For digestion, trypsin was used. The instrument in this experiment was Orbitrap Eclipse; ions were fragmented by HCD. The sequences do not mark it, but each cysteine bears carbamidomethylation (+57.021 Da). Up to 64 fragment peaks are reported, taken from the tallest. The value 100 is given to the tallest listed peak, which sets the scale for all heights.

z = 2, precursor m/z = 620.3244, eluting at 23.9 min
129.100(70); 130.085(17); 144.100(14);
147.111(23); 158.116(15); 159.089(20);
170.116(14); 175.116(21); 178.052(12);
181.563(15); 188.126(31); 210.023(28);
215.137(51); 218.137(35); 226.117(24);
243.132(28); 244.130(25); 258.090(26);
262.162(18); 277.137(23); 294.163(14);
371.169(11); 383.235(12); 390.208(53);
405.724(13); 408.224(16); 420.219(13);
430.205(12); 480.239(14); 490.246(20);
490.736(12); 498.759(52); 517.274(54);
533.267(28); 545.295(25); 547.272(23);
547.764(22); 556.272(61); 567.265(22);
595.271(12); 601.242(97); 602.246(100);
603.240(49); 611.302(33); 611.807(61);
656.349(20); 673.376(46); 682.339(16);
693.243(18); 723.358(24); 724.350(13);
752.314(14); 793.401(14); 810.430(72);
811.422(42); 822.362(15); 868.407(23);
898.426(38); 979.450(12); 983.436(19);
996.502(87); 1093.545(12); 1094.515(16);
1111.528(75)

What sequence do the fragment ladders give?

Converting the precursor at m/z 620.3244 (2+) to neutral mass gives 1238.634 Da.

y ladder, starting at 19.018 for water plus a proton, read from the C-terminus:
y1 147.111: +128.093 = K
y3 420.219: +273.108 = tentatively C(+57.02) + L/I, or S + W, order unknown
y4 517.274: +97.055 = P
y5 673.376: +156.102 = R
y6 810.430: +137.054 = H
y7 996.502: +186.072 = W
y8 1111.528: +115.026 = D
Taking the last y ion from MH+ leaves 128.11 = K

b-ion series, N-terminus onward, starting at 1.007 (a proton):
b2 244.130: +243.123 = tentatively D + K, or R + S, order unknown
b3 430.205: +186.075 = W
b4 567.265: +137.060 = H
b5 723.358: +156.093 = R
b? 1093.545: +370.187 = an unresolved gap
Going from the last b ion to the whole peptide (MH+ minus water): 128.09 = K

Partial sequence: KDWHRP[gap 273.108]K.

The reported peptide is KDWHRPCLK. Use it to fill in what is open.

C(cam)L weighs 273.115, for the gap of 273.108.
Its calculated mass is 1238.634 Da, and the precursor gives 1238.634.

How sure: 99%
Peak identities: 129.100: y1-H2O, 130.085: y1-NH3, 147.111: y1, 159.089: imm(W), 226.117: b2-H2O, 244.130: b2, 258.090: internal PC, 294.163: internal HR, 371.169: internal PCL, 405.724: y6++, 420.219: y3, 430.205: b3, 480.239: internal WHR, 490.246: y7-NH3++, 490.736: b7++, 498.759: y7++, 517.274: y4, 547.272: b8++, 547.764: y8-NH3++, 556.272: y8++, 567.265: b4, 595.271: internal DWHR, 611.302: prec-H2O++, 611.807: prec-NH3++, 656.349: y5-NH3, 673.376: y5, 723.358: b5, 793.401: y6-NH3, 810.430: y6, 996.502: y7, 1093.545: b8, 1094.515: y8-NH3, 1111.528: y8